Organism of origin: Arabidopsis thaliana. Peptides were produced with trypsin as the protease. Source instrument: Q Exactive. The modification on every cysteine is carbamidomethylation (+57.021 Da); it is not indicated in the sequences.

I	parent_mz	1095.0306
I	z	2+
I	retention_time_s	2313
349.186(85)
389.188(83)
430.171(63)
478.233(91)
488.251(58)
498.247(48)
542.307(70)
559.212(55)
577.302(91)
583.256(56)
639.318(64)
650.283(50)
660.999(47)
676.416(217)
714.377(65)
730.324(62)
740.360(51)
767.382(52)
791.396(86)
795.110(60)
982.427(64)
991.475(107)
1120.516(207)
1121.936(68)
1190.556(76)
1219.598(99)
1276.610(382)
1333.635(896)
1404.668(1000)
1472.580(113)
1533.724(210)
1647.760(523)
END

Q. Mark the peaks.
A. {"349.186": "y(3) +MAK", "478.233": "y(4) +E", "577.302": "y(5) +V", "791.396": "y(7) +DV", "991.475": "y(9) +EA", "1120.516": "y(10) +E", "1219.598": "y(11) +V", "1276.610": "y(12) +G", "1333.635": "y(13) +G", "1404.668": "y(14) +A", "1533.724": "y(15) +E", "1647.760": "y(16) +N", "542.307": "b(4)", "639.318": "b(5)-NH3", "767.382": "b(6)-H2O", "430.171": "WEN internal", "559.212": "WENE internal"}

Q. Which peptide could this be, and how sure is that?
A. LLWENEAGGVEEADVVEMAK
Estimated probability: 0.99

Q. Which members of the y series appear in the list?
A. y3, y4, y5, y7, y9, y10, y11, y12, y13, y14, y15 and y16.